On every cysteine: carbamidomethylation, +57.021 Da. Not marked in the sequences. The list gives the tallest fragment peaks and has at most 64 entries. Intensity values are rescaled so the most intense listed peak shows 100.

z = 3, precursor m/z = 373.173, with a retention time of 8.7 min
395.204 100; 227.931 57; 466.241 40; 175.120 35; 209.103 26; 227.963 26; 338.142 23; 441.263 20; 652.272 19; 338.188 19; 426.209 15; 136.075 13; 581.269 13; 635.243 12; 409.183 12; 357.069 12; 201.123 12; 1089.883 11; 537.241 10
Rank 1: AHEAQDAGYR
ID confidence: firm, 99%
Next best: none close
Modifications: none; Elemental formula: C46H68N16O17; Calculated monoisotopic mass: 1116.4948 Da; Explained intensity: 68%; Bonds covered: 8 of 9; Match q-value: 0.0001; Order not fixed by the main ion series: A1-H2
Assignments:
395.204 100 <y3>; 227.931 57 <none>; 466.241 40 <y4>; 175.120 35 <y1>; 209.103 26 <b2>; 227.963 26 <none>; 338.142 23 <b3>; 441.263 20 <none>; 652.272 19 <b6>; 338.188 19 <y2>; 426.209 15 <none>; 136.075 13 <imm. Y>; 581.269 13 <y5>; 635.243 12 <b6-NH3>; 409.183 12 <b4>; 357.069 12 <none>; 201.123 12 <none>; 1089.883 11 <none>; 537.241 10 <b5>

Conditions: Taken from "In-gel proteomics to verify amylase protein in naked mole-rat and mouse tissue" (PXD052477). Species listed for the study: Mus musculus and Heterocephalus glaber. Sample details: extract: in-gel tryptic digest. Proteins were subjected to digestion with trypsin. Which instrument and fragmentation? Orbitrap Exploris 480 and HCD.